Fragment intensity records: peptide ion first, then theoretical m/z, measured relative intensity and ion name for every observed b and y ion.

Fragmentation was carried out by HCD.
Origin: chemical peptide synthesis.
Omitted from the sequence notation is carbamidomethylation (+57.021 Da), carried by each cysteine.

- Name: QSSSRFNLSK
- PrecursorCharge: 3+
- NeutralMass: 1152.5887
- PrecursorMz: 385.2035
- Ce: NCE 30
m/e, abundance, Annotation
147.113, 878, y1
234.145, 859, y2
347.229, 197, y3
382.724, 170, y6++
426.240, 641, y7++
469.756, 1000, y8++
504.249, 382, b9++
513.272, 445, y9++
608.340, 58, y5
//

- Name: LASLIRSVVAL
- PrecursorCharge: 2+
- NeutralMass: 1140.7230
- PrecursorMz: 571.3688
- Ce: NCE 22
m/e, abundance, Annotation
132.102, 479, y1
185.128, 258, b2
203.139, 758, y2
272.160, 69, b3
302.207, 535, y3
401.276, 46, y4
420.769, 128, b8++
470.303, 364, b9++
488.308, 54, y5
514.827, 85, y10++
644.409, 83, y6
654.430, 59, b6
757.493, 163, y7
840.530, 522, b8
939.599, 1000, b9
957.609, 522, y9
1010.636, 391, b10
1028.646, 74, y10
//

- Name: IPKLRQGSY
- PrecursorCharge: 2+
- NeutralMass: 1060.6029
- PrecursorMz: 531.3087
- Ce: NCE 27
m/e, abundance, Annotation
182.081, 16, y1
211.144, 30, b2
269.113, 5, y2
326.135, 2, y3
339.239, 16, b3
368.745, 3, b6++
397.256, 5, b7++
426.240, 127, y7++
440.772, 24, b8++
452.323, 10, b4
454.193, 5, y4
474.767, 1000, y8++
608.424, 7, b5
610.294, 34, y5
723.378, 83, y6
793.504, 3, b7
851.473, 125, y7
880.536, 4, b8
948.526, 107, y8
//

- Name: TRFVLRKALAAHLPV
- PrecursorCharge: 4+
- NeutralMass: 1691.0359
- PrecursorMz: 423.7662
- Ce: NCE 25
m/e, abundance, Annotation
118.086, 44, y1
215.139, 657, y2
328.223, 23, y3
362.570, 31, b9+++
386.249, 9, b10+++
451.290, 26, b7++
455.614, 1000, b12+++
478.970, 15, y13+++
486.809, 25, b8++
493.309, 940, b13+++
525.660, 64, b14+++
578.869, 18, b10++
607.356, 26, y6
614.388, 94, b11++
682.917, 405, b12++
739.459, 24, b13++
//

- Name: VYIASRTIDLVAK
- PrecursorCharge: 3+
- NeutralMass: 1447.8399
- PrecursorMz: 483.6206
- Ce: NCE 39
m/e, abundance, Annotation
147.113, 729, y1
218.150, 1000, y2
263.139, 316, b2
317.218, 133, y3
376.223, 12, b3
430.302, 162, y4
458.285, 11, y8++
501.801, 47, y9++
537.319, 244, y10++
545.329, 39, y5
593.861, 333, y11++
658.413, 13, y6
675.393, 113, y12++
759.461, 52, y7
915.562, 15, y8
1002.594, 15, y9
1019.552, 29, b9
1073.631, 60, y10
1132.636, 87, b10
//

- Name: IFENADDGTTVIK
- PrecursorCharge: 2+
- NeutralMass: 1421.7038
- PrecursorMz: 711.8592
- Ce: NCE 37
m/e, abundance, Annotation
147.113, 542, y1
260.197, 654, y2
261.160, 1000, b2
359.265, 266, y3
390.202, 128, b3
460.313, 467, y4
504.245, 16, b4
561.361, 148, y5
575.282, 48, b5
618.382, 772, y6
733.409, 503, y7
848.436, 534, y8
919.473, 378, y9
1033.516, 475, y10
1162.559, 355, y11
1309.627, 100, y12
//